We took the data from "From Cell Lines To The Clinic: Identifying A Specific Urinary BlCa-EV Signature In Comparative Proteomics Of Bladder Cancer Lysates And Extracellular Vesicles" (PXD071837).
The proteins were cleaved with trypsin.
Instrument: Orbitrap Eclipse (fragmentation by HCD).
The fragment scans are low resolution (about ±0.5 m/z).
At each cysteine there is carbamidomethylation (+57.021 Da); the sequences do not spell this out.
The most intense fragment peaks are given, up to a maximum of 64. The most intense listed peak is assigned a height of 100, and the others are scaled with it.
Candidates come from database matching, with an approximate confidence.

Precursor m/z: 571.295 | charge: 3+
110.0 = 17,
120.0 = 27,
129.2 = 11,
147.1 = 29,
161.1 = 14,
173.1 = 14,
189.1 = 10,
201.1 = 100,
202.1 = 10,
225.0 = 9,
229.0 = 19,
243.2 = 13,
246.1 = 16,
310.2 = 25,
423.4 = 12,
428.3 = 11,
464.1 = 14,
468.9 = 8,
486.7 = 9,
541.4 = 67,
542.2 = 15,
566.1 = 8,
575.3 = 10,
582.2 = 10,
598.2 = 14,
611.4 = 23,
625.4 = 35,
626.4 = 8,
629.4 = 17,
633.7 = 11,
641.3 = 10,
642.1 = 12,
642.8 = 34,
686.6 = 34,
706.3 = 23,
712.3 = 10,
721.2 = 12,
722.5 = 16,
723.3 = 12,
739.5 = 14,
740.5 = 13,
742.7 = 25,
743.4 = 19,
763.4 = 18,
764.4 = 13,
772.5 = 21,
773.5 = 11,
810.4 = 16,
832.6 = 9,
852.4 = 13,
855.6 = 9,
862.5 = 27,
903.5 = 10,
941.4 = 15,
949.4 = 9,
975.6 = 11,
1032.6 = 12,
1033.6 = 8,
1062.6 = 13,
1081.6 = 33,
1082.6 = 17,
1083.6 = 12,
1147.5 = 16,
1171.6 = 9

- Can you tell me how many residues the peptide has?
  16 residues long.

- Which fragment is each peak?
  y1 +K (147.1), y6 (629.4), y8 +LI (855.6), y10 +PE (1081.6), y10²⁺ (541.4), y11²⁺ +L (598.2), y12²⁺ +S (641.3), y13²⁺ +E (706.3), b2 +TS (189.1), y1-H2O (129.2), y3-H2O (243.2), a2 (161.1), y8²⁺ or y12³⁺ (428.3), imm(H) (110.0), y10+i (1082.6)

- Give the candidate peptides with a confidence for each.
  TSIESLPELIHACGGK
Match probability: 0.99

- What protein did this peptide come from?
  Activating signal cointegrator 1 complex subunit 3 (ASCC3, Q8N3C0), residues 1991 to 2006.